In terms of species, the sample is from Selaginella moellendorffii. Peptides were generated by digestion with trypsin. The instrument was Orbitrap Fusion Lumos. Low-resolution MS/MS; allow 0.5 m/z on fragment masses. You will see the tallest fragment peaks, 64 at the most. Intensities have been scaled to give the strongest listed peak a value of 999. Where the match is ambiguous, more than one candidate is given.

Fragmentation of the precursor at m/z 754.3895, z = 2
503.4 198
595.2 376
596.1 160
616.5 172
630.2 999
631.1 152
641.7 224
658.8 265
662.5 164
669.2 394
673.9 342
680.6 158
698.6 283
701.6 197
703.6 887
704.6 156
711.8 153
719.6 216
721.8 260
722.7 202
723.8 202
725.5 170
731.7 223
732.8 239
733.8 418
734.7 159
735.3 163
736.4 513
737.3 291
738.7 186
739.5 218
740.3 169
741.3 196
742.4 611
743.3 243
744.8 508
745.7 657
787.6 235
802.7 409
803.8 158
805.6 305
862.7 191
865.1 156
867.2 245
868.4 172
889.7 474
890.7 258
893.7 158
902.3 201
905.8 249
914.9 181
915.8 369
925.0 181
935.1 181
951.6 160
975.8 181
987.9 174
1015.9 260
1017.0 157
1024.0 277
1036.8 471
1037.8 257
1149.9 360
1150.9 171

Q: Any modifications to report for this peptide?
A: Yes, the peptide is modified: oxidation on M6.

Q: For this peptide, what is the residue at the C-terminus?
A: K (lysine).

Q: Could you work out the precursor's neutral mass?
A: 1506.764 Da, the result of (m/z minus 1.00728) times 2.

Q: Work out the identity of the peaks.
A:
* 503.4 = y4
* 616.5 = y5
* 703.6 = y6
* 704.6 = y6+i
* 745.7 = parent-H2O(2+)
* 787.6 = b8-H2O
* 802.7 = y7
* 803.8 = y7+i
* 805.6 = b8
* 889.7 = y8
* 890.7 = y8+i
* 1036.8 = y9
* 1037.8 = y9+i
* 1149.9 = y10
* 1150.9 = y10+i

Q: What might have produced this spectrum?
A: DGSVLM[Oxidation]SVSLDQLK
How sure: firm

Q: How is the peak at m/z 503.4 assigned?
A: m/z 503.4 is labelled y4, which refers to the last 4 residues (DQLK), charge 1+.